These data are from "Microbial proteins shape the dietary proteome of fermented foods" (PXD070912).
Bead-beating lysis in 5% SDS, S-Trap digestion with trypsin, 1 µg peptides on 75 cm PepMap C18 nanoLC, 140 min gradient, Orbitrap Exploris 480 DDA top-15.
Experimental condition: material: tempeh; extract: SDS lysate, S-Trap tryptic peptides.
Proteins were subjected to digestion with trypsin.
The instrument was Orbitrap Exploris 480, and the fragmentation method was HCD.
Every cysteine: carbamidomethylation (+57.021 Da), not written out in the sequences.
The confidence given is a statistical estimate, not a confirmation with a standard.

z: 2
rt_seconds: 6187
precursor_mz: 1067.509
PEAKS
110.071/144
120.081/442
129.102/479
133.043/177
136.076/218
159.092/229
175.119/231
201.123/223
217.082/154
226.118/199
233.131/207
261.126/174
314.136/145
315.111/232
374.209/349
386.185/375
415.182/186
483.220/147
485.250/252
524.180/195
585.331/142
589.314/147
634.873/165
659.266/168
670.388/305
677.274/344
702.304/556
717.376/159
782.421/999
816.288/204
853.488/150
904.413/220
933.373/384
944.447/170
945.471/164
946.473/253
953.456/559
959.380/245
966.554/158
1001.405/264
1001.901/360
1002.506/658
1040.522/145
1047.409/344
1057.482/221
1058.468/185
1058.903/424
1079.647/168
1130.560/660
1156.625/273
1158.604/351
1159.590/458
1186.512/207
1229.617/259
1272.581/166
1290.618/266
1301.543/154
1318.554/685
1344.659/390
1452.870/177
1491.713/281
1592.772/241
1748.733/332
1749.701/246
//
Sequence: DIPSETFDVQGYPTVYFR
Match confidence: 0.99
Elemental formula: C99H140N22O31 | Monoisotopic mass: 2133.0055 Da | Bonds covered: 11 of 17 | Termini: one end was not made by the enzyme | Residues the ladder does not order: D1-I2, P3-E5, P13-V15, Y16-F17
Matched peaks: 120.081 imm(F) | 136.076 imm(Y) | 175.119 y1+ | 201.123 a2+ | 314.136 int(PSE) | 415.182 int(PSET) | 485.250 y3+ | 677.274 int(PSETFD) | 782.421 y6+ | 944.447 y16-H2O++ | 945.471 y7+ | 953.456 y16++ | 1002.506 y8+ | 1130.560 y9+ | 1229.617 y10+ | 1344.659 y11+ | 1491.713 y12+ | 1592.772 y13+